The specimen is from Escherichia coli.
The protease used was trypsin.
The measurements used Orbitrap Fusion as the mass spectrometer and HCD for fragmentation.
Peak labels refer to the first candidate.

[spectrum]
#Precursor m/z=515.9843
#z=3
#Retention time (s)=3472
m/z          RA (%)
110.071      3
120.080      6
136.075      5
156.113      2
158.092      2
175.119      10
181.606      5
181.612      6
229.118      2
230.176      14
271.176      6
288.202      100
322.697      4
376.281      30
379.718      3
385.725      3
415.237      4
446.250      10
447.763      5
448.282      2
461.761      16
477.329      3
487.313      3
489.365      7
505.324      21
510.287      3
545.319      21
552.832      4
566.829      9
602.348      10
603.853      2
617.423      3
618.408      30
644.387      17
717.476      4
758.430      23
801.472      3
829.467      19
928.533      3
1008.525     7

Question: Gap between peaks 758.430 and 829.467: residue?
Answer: The observed gap, 71.037, agrees with the residue mass of alanine (A), 71.037.

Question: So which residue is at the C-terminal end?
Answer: Residue: lysine (K).

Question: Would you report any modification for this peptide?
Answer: Yes. Modification entry: a TMT 6/10/11-plex tag on the N-terminus and a TMT 6/10/11-plex tag on K10.

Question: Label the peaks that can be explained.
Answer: 376.281 [y1 +K[TMT6plex]], 505.324 [y2 +E], 618.408 [y3 +L], 717.476 [y4 +V], 446.250 [b2 +[TMT6plex]-TD], 545.319 [b3 +V], 644.387 [b4 +V], 758.430 [b5 +N], 829.467 [b6 +A], 928.533 [b7 +V], 487.313 [y2-18], 801.472 [a6]

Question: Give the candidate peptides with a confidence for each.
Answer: [TMT6plex]-TDVVNAVLEK[TMT6plex] (almost certain, 99%)

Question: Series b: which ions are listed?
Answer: b2, b3, b4, b5, b6 and b7.

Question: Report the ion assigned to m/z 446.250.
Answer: Ion: b2. m/z: 446.250. Corresponds to the first 2 residues (TD), charge 1+.